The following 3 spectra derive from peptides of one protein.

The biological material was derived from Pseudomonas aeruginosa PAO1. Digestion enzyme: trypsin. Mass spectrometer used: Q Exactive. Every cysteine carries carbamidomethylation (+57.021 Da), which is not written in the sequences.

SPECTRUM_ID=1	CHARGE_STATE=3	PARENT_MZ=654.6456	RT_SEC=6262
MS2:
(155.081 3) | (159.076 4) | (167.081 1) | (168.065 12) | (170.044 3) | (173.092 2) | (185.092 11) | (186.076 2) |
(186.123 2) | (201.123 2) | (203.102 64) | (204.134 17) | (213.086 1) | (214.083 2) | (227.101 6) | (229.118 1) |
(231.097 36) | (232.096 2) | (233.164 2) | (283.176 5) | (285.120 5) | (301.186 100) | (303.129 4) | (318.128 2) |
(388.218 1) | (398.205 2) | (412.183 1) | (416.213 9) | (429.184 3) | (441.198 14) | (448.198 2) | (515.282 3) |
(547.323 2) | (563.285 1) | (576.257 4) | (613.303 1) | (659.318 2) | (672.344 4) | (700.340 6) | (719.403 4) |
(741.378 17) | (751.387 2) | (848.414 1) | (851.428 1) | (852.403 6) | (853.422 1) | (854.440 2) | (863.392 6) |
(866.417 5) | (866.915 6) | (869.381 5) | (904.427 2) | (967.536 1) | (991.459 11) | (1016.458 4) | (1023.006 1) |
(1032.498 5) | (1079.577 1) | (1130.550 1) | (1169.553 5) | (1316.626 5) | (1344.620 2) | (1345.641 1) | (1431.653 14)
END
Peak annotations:
y2 +GK 204.134
y3 +P 301.186
y4 +D 416.213
y5 +V 515.282
y7 +PE 741.378
y9 +YQ 1032.498
y10 +H 1169.553
y11 +F 1316.626
y16^2 866.417
b2 +TE 231.097
b3 +S 318.128
y2-18 186.123
y3-18 283.176
y4-18 398.205
y8-18 851.428
y8-17 852.403
b2-18 213.086
a2 203.102
internal PG 155.081
internal SA 159.076
internal EV-28 201.123
internal PE 227.101
internal EV 229.118
internal SGSA 303.129
internal HYQ 429.184
internal PEVD 441.198
internal FHY 448.198
internal FHYQ 576.257
y16^2 M+1 866.915
Match: TESGSAIFHYQPEVDPGK
ID confidence: confident, 99%

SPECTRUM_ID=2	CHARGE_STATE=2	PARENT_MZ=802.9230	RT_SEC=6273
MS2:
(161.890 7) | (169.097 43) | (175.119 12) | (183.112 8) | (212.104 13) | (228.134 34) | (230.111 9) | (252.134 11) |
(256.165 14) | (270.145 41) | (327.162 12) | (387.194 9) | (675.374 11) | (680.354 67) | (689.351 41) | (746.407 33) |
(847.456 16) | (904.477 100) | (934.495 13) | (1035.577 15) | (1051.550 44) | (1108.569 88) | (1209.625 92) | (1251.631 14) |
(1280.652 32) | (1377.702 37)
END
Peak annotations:
y1 +R 175.119
y6 675.374
y7 +A 746.407
y8 +T 847.456
y9 +G 904.477
y10 +F 1051.550
y11 +G 1108.569
y12 +T 1209.625
y13 +A 1280.652
y14 +P 1377.702
y14^2 689.351
b2 +LN 228.134
y14-18^2 680.354
internal PA 169.097
internal ATG 230.111
internal PAT-18 252.134
internal PAT 270.145
internal PATG 327.162
Match: LNPATGFGTATNATLR
ID confidence: confident, 99%

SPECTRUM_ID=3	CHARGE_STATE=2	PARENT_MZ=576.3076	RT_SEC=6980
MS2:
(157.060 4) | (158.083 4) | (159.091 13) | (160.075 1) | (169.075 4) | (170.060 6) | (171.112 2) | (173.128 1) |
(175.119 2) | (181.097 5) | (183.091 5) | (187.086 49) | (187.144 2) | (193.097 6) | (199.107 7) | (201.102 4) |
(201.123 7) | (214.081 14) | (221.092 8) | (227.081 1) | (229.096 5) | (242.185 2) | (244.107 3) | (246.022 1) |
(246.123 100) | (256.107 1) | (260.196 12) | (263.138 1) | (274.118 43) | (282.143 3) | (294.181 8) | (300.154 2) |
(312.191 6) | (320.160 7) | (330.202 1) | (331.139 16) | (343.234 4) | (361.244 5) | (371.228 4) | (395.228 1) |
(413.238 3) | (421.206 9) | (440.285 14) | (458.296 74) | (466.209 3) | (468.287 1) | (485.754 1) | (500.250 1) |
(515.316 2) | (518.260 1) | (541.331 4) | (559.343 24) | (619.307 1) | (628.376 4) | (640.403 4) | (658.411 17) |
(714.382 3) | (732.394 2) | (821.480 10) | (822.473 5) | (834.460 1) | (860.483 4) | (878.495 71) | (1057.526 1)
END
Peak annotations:
y2 +LK 260.196
y3 +T 361.244
y4 +P 458.296
y5 +T 559.343
y6 +V 658.411
y7 +Y 821.480
y8 +G 878.495
b2 +SW 274.118
b3 +G 331.139
y2-18 242.185
y3-18 343.234
y4-18 440.285
y5-18 541.331
y6-18 640.403
y8-18 860.483
b2-18 256.107
a2 246.123
internal TP-28 171.112
internal VT-28 173.128
internal TP-18 181.097
internal GY-28 193.097
internal TP 199.107
internal VT 201.123
internal GY 221.092
internal WG 244.107
internal YV 263.138
internal TPT-18 282.143
internal PTL-18 294.181
internal TPT 300.154
internal PTL 312.191
internal GYV 320.160
internal TPTL 413.238
internal GYVT 421.206
imm W 159.091
Match: SWGYVTPTLK
ID confidence: confident, 99%

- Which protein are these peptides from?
  LPS-assembly protein LptD (lptD, Q9I5U2).

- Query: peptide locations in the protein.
  LNPATGFGTATNATLR (286-301), SWGYVTPTLK (562-571), TESGSAIFHYQPEVDPGK (768-785).

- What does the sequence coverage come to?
  Sequence coverage: 44/924 residues, 5%.